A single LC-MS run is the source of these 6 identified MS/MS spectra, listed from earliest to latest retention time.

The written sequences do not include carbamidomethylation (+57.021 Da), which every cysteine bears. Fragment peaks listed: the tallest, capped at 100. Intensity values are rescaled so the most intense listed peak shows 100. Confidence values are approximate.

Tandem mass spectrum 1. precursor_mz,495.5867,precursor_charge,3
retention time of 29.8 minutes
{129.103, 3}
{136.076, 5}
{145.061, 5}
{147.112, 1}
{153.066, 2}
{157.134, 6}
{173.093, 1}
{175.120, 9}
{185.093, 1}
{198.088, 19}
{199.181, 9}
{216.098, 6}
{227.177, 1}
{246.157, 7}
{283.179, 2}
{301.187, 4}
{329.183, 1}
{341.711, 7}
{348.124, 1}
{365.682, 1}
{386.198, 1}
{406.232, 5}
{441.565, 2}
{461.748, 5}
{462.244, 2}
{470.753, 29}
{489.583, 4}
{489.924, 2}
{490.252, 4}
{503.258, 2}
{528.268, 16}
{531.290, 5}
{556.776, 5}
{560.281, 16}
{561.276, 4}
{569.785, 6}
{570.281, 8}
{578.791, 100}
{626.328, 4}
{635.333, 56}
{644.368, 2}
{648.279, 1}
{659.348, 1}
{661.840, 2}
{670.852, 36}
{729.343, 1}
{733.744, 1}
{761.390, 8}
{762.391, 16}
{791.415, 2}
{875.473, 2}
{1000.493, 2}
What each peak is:
175.12 → y1 +R
341.71 → y5(2+)
406.23 → y6(2+) +E
470.75 → y7(2+) +E
528.27 → y8(2+) +D
578.79 → y9(2+) +T
635.33 → y10(2+) +I
670.85 → y11(2+) +A
145.06 → b2 +GS
216.10 → b3 +A
329.18 → b4 +I
461.75 → y7-H2O(2+)
462.24 → y7-NH3(2+)
569.79 → y9-H2O(2+)
570.28 → y9-NH3(2+)
626.33 → y10-H2O(2+)
661.84 → y11-H2O(2+)
198.09 → b3-H2O
301.19 → a4
489.58 → p-H2O(3+)
ID: GSAITDEELHTRR
Posterior probability: 99%
Observed mass: 1483.738 Da

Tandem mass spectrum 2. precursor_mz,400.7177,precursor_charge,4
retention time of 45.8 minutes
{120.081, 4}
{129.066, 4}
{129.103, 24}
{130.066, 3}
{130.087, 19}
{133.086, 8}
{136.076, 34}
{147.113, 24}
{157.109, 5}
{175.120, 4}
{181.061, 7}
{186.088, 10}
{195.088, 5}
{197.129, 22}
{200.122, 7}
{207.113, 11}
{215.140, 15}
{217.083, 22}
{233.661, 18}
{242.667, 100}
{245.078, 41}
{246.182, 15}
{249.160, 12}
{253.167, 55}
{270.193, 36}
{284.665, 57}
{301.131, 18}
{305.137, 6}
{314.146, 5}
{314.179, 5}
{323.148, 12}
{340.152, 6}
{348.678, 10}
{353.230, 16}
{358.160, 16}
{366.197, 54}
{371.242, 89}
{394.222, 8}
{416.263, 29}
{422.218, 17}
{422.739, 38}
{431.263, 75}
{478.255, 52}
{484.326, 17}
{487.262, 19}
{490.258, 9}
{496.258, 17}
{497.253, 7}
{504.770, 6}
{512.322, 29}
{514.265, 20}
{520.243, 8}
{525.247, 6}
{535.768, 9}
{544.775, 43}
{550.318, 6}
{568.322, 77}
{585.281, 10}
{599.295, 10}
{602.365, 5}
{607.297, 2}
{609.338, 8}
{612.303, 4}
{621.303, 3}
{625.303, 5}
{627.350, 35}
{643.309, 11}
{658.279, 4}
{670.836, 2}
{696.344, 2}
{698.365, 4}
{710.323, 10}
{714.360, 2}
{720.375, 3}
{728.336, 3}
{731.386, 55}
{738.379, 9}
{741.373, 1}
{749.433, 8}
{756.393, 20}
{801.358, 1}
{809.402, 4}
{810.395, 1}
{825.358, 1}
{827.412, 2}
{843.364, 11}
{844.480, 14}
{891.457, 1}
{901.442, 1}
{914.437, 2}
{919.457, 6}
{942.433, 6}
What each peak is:
147.11 → y1 +K
246.18 → y2 +V
431.26 → y4 +GQ
568.32 → y5 +H
284.67 → y5(2+)
731.39 → y6 +Y
366.20 → y6(2+)
422.74 → y7(2+) +L
487.26 → y8(2+) +E
544.78 → y9(2+) +D
496.26 → y12(3+) +REI
270.19 → b2 +LR
200.12 → b3(2+) +E
512.32 → b4 +I
627.35 → b5 +D
314.18 → b5(2+)
756.39 → b6 +E
129.10 → y1-H2O
130.09 → y1-NH3
714.36 → y6-NH3
478.26 → y8-H2O(2+)
535.77 → y9-H2O(2+)
253.17 → b2-NH3
609.34 → b5-H2O
738.38 → b6-H2O
371.24 → a3
484.33 → a4
186.09 → int(GQ)
195.09 → int(HG)
217.08 → int(DE-CO)
245.08 → int(DE)
301.13 → int(YH)
323.15 → int(HGQ)
340.15 → int(EID-H2O)
358.16 → int(EID)
422.22 → int(HGQV)
514.27 → int(REID)
136.08 → Y immonium
ID: LREIDELYHGQVK
Posterior probability: 99%
Observed mass: 1598.842 Da

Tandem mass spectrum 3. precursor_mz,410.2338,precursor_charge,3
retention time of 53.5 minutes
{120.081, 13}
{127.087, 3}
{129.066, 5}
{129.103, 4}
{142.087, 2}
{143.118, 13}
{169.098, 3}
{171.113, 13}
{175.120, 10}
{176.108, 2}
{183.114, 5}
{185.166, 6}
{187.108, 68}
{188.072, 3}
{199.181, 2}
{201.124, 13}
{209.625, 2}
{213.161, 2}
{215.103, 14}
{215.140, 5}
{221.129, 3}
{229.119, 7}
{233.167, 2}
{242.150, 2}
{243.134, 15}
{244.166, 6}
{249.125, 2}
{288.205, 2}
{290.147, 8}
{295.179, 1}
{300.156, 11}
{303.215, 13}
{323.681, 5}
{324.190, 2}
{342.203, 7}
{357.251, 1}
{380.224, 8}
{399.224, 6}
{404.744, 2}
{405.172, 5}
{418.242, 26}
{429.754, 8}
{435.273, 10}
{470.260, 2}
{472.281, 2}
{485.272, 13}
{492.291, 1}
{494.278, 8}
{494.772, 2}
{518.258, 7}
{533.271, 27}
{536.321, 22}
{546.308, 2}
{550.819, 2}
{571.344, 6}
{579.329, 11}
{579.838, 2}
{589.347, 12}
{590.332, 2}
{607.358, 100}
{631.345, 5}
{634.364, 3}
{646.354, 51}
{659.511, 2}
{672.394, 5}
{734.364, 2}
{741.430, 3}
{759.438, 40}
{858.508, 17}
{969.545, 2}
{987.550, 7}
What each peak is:
303.22 → y2 +RK
418.24 → y3 +D
209.63 → y3(2+)
533.27 → y4 +D
646.35 → y5 +L
323.68 → y5(2+)
759.44 → y6 +I
380.22 → y6(2+)
858.51 → y7 +V
429.75 → y7(2+)
987.55 → y8 +E
494.28 → y8(2+)
550.82 → y9(2+) +L
579.33 → y10(2+) +G
129.07 → b2 +AG
242.15 → b3 +L
470.26 → b5 +EV
129.10 → y1-H2O
741.43 → y6-H2O
969.55 → y8-H2O
485.27 → y8-H2O(2+)
300.16 → int(GLE)
324.19 → int(LEV-H2O)
342.20 → int(LEV)
399.22 → int(GLEV)
ID: AGLEVILDDRK
Posterior probability: 99%
Observed mass: 1227.680 Da

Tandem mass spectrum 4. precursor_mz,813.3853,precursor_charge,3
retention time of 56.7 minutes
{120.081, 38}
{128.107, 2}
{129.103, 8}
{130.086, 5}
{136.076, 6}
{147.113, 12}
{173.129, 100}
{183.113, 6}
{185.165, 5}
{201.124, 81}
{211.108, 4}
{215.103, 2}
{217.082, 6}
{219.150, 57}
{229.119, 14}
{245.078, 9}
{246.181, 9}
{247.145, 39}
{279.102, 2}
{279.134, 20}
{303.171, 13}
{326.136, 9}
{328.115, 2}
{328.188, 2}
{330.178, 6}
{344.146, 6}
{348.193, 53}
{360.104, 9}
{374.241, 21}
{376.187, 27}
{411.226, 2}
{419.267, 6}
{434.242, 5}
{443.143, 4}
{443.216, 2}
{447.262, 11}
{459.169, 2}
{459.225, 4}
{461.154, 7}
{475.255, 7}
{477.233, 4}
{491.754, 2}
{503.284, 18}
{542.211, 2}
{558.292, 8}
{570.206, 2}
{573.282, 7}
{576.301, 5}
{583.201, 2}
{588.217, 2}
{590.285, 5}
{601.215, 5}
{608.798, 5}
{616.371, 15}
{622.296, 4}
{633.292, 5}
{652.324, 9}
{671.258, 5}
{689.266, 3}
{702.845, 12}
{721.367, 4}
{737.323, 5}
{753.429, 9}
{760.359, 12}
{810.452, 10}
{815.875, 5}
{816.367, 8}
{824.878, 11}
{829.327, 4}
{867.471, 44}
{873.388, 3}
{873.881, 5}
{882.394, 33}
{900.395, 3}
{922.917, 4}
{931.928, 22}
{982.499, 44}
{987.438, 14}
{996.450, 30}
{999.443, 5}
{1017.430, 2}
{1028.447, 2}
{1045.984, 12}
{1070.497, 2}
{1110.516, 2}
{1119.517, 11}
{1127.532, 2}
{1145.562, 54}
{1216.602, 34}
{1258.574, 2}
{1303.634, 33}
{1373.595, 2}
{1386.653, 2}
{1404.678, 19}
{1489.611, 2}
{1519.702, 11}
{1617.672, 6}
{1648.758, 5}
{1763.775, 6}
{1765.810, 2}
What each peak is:
147.11 → y1 +K
246.18 → y2 +V
374.24 → y4 +GA
503.28 → y5 +E
616.37 → y6 +I
753.43 → y7 +H
810.45 → y8 +G
867.47 → y9 +G
434.24 → y9(2+)
982.50 → y10 +D
491.75 → y10(2+)
1145.56 → y11 +Y
573.28 → y11(2+)
1216.60 → y12 +A
608.80 → y12(2+)
1303.63 → y13 +S
652.32 → y13(2+)
1404.68 → y14 +T
702.85 → y14(2+)
1519.70 → y15 +D
760.36 → y15(2+)
1648.76 → y16 +E
824.88 → y16(2+)
1763.78 → y17 +D
882.39 → y17(2+)
931.93 → y18(2+) +V
996.45 → y19(2+) +E
1045.98 → y20(2+) +V
1119.52 → y21(2+) +F
201.12 → b2 +TV
348.19 → b3 +F
447.26 → b4 +V
576.30 → b5 +E
129.10 → y1-H2O
130.09 → y1-NH3
815.88 → y16-H2O(2+)
816.37 → y16-NH3(2+)
873.39 → y17-H2O(2+)
873.88 → y17-NH3(2+)
922.92 → y18-H2O(2+)
987.44 → y19-H2O(2+)
1110.52 → y21-H2O(2+)
183.11 → b2-H2O
330.18 → b3-H2O
558.29 → b5-H2O
173.13 → a2
419.27 → a4
211.11 → int(VE-H2O)
215.10 → int(VD)
217.08 → int(DT)
219.15 → int(VF-CO)
229.12 → int(VE)
245.08 → int(DE)
247.15 → int(VF)
326.14 → int(EVD-H2O)
328.19 → int(VEV)
344.15 → int(EVD)
360.10 → int(DED)
376.19 → int(FVE)
443.22 → int(VEVD)
461.15 → int(DEDT)
475.26 → int(VFVE)
120.08 → F immonium
136.08 → Y immonium
ID: TVFVEVDEDTSAYDGGHIEGAVK
Posterior probability: 99%
Observed mass: 2437.134 Da

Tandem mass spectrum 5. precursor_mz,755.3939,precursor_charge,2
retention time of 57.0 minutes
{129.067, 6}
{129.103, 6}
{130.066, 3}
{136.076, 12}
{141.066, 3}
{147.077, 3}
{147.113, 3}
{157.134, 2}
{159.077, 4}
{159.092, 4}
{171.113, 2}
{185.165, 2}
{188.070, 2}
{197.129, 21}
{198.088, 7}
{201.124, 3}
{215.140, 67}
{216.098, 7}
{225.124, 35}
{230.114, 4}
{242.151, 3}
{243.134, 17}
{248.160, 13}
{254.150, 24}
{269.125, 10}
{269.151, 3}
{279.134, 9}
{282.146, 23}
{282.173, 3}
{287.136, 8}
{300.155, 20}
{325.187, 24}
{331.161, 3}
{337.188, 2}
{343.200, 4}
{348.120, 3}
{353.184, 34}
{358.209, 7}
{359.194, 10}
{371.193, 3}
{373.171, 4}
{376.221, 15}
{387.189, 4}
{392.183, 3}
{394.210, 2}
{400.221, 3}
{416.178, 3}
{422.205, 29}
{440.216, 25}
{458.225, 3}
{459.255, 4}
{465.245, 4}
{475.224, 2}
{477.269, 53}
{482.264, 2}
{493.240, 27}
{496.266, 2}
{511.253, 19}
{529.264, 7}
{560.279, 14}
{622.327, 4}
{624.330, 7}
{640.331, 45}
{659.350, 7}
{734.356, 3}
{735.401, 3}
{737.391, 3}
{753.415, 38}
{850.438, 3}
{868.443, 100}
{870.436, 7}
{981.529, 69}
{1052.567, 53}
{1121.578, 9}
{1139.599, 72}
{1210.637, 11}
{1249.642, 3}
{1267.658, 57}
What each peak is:
147.11 → y1 +K
248.16 → y2 +T
376.22 → y3 +Q
477.27 → y4 +T
640.33 → y5 +Y
753.42 → y6 +L
868.44 → y7 +D
981.53 → y8 +I
1052.57 → y9 +A
1139.60 → y10 +S
1210.64 → y11 +A
1267.66 → y12 +G
243.13 → b2 +EL
300.16 → b3 +G
371.19 → b4 +A
458.23 → b5 +S
529.26 → b6 +A
129.10 → y1-H2O
358.21 → y3-H2O
359.19 → y3-NH3
459.26 → y4-H2O
622.33 → y5-H2O
735.40 → y6-H2O
850.44 → y7-H2O
482.26 → y8-H2O(2+)
1121.58 → y10-H2O
1249.64 → y12-H2O
225.12 → b2-H2O
282.15 → b3-H2O
353.18 → b4-H2O
440.22 → b5-H2O
511.25 → b6-H2O
624.33 → b7-H2O
215.14 → a2
343.20 → a4
129.07 → int(GA)
141.07 → int(AS-H2O)
159.08 → int(AS)
171.11 → int(LG)
198.09 → int(GAS-H2O)
216.10 → int(GAS)
230.11 → int(TQ)
242.15 → int(LGA)
287.14 → int(GASA)
331.16 → int(TQT)
387.19 → int(SAID)
392.18 → int(DLY)
136.08 → Y immonium
ID: ELGASAIDLYTQTK
Posterior probability: 99%
Observed mass: 1508.773 Da

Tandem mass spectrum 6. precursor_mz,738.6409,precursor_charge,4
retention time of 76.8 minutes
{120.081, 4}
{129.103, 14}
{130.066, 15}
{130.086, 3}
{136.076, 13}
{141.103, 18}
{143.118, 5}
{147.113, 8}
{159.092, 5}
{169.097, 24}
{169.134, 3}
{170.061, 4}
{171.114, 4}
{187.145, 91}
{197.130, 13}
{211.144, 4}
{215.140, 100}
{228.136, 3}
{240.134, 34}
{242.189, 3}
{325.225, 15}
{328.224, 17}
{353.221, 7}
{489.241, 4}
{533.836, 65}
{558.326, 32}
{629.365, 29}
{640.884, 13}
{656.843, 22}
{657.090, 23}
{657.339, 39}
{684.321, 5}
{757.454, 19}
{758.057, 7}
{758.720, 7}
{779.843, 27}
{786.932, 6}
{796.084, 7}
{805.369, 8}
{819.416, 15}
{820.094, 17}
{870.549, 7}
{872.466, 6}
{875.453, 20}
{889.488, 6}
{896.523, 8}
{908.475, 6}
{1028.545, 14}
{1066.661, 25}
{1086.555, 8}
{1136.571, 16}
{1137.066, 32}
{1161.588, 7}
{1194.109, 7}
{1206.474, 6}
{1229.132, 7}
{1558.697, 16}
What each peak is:
147.11 → y1 +K
558.33 → y6
629.37 → y7 +A
757.45 → y8 +K
870.55 → y9 +L
1066.66 → y11 +PV
533.84 → y11(2+)
640.88 → y13(2+) +VD
889.49 → y17(2+)
1028.55 → y19(2+) +DY
1136.57 → y21(2+) +TD
758.06 → y21(3+)
819.42 → y23(3+) +AL
875.45 → y25(3+) +PA
656.84 → y25(4+)
215.14 → b2 +TL
328.22 → b3 +L
896.52 → b9
129.10 → y1-H2O
130.09 → y1-NH3
197.13 → b2-H2O
187.15 → a2
141.10 → int(PA-CO)
169.10 → int(PA)
211.14 → int(LP)
240.13 → int(PAA)
242.19 → int(LK)
353.22 → int(LPAA)
136.08 → Y immonium
159.09 → W immonium
657.09 → y25(4+) iso1
657.34 → y25(4+) iso2
1137.07 → y21(2+) iso1
ID: TLLPAALTDDYSSHWVDPVLKAPAGSVK
Posterior probability: 90%
Observed mass: 2950.534 Da

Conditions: Enzymatic digestion was performed using trypsin. These are HCD spectra acquired on Q Exactive.